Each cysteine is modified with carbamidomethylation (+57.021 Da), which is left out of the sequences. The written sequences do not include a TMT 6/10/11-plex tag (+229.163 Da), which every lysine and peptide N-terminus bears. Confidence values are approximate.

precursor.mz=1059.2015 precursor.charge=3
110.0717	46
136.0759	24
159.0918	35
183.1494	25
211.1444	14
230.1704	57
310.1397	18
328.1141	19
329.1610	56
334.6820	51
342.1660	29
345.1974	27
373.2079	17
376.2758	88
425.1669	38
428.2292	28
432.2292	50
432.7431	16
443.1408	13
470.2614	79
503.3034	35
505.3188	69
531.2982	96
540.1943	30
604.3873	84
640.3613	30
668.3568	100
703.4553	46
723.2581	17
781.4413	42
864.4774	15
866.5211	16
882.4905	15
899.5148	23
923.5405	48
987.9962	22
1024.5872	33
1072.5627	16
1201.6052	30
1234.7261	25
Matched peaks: 110.0717: immonium H | 136.0759: immonium Y | 159.0918: immonium W | 183.1494: int PL-CO | 211.1444: int PL | 230.1704: tag ion | 310.1397: int PPD | 328.1141: int PDD | 334.6820: b4++ | 345.1974: b1 | 376.2758: y1 | 425.1669: int PPDD | 432.2292: b2 | 432.7431: b6-H2O++ | 443.1408: int PDDD | 503.3034: a3 | 505.3188: y2 | 531.2982: b3 | 540.1943: int PPDDD | 604.3873: y3 | 640.3613: a4 | 668.3568: b4 | 703.4553: y4 | 781.4413: b5 | 864.4774: b6-H2O | 866.5211: y5 | 882.4905: b6 | 923.5405: y6 | 987.9962: y17++ | 1024.5872: y7 | 1072.5627: b7 | 1201.6052: b8 | 1234.7261: y9
Sequences that fit:
* DSVHLTW(kyn)EPPDDDGGSPLTGYVVEK 0.90
Chemical formula: C135[13C]8H217N31[15N]2O48
Calculated monoisotopic mass: 3174.5763 Da
Source protein: Titin (Ttn, A2ASS6)
Residues whose order the peaks leave open: P9-S16, P17-L18

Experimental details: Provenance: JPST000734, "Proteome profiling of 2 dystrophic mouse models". This sample is of Mus musculus origin. Sample conditions: strain: C57BL/6 background; material: tibialis anterior muscle; health: mixed: healthy and Duchenne muscular dystrophy models; multiplexed genotypes: wild type, mdx, mdx52 (3 mice each); fraction: IEF fraction 14. Digestion enzyme: trypsin. Measured on Q Exactive (HCD).